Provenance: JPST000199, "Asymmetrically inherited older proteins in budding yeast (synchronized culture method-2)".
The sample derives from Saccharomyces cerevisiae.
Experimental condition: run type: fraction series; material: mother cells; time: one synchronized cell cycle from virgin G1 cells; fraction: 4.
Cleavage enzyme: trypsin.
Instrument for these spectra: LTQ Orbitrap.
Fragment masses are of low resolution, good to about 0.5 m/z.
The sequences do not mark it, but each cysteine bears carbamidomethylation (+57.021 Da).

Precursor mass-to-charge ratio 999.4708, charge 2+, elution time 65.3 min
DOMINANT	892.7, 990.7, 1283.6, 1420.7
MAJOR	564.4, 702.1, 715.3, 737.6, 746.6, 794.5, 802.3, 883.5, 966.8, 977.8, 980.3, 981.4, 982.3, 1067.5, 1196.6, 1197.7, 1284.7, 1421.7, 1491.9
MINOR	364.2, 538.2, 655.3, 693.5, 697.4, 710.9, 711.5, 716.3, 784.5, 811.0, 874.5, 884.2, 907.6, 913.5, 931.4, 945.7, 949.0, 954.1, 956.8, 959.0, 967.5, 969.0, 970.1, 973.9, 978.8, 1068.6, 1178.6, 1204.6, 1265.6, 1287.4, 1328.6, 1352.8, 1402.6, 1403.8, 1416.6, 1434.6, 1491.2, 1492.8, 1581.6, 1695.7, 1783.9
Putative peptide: TIYEAHSECLTEFIER, high, 99%
Modifications: only the fixed ones
Formula: C87H132N22O30S
Cleavages seen: 13 of 15
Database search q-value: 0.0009
Protein: Protein transport protein SEC31 (SEC31, P38968)
Taxon: Saccharomyces cerevisiae
Observed mass: 1996.927 Da
Order not shown by the fragments: I14-R16
Peak annotations:
  564.4 y(4)
  693.5 y(5)
  697.4 b(6)-H2O
  710.9 y(11)++
  715.3 b(6)
  716.3 b(6) isotope
  746.6 y(12)++
  784.5 b(7)-H2O
  794.5 y(6)
  802.3 b(7)
  811.0 y(13)++
  883.5 y(14)-H2O++
  892.7 y(14)++
  907.6 y(7)
  913.5 b(8)-H2O
  931.4 b(8)
  949.0 y(15)++
  990.7 parent-H2O++
  1067.5 y(8)
  1068.6 y(8) isotope
  1178.6 y(9)-H2O
  1196.6 y(9)
  1197.7 y(9) isotope
  1204.6 b(10)
  1265.6 y(10)-H2O
  1283.6 y(10)
  1284.7 y(10) isotope
  1402.6 y(11)-H2O
  1416.6 b(12)-H2O
  1420.7 y(11)
  1421.7 y(11) isotope
  1434.6 b(12)
  1491.9 y(12)
  1492.8 y(12) isotope
  1581.6 b(13)
  1783.9 y(14)